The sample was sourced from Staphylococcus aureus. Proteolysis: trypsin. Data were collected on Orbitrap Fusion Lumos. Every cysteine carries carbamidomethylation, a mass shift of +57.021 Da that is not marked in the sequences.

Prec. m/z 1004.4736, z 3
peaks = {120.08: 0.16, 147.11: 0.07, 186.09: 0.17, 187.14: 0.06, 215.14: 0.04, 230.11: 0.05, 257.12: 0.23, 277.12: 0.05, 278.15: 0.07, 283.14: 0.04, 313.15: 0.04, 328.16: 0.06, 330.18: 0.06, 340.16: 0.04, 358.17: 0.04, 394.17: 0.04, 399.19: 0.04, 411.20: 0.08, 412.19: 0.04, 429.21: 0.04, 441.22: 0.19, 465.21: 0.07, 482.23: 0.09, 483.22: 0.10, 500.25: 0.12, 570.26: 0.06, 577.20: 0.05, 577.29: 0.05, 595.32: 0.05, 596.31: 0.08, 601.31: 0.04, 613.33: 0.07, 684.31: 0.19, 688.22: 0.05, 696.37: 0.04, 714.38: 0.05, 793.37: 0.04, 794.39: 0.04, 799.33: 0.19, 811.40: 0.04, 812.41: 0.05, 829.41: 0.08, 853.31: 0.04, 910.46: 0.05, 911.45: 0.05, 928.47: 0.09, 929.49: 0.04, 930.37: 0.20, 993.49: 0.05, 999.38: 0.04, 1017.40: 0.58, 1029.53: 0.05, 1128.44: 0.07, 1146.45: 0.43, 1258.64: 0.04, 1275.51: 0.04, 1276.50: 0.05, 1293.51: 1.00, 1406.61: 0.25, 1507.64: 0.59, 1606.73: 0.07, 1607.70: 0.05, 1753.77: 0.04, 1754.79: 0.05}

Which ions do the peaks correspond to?
- y1, 147.11
- y2, 278.15
- y3, 441.22
- y4, 570.26
- y5, 684.31
- y6, 799.33
- y7, 930.37
- y8, 1017.40
- y9, 1146.45
- y10, 1293.51
- y11, 1406.61
- y12, 1507.64
- y13, 1606.73
- y14, 1753.77
- b2, 186.09
- b3, 257.12
- b4, 328.16
- b5, 429.21
- b6, 500.25
- b7, 613.33
- b8, 714.38
- b9, 829.41
- b10, 928.47
- b11, 1029.53
- b13, 1258.64
- y4-NH3++, 277.12
- y8-H2O, 999.38
- y9-H2O, 1128.44
- y10-H2O, 1275.51
- y10-NH3, 1276.50
- b5-H2O, 411.20
- b5-NH3, 412.19
- b6-H2O, 482.23
- b6-NH3, 483.22
- b7-H2O, 595.32
- b7-NH3, 596.31
- b8-H2O, 696.37
- b9-H2O, 811.40
- b10-H2O, 910.46
- b10-NH3, 911.45
- internal LT-CO, 187.14
- internal LT, 215.14
- internal TQ, 230.11
- internal NAAT, 358.17
- F immonium, 120.08
- y14 13C, 1754.79

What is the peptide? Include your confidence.
ANAATALTDVTTQFVTIFESMDNEYMK
ID confidence: 99%

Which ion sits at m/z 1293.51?
The m/z 1293.51 peak is y10, meaning the last 10 residues (FESMDNEYMK), charge 1+.

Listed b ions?
b2, b3, b4, b5, b6, b7, b8, b9, b10, b11 and b13.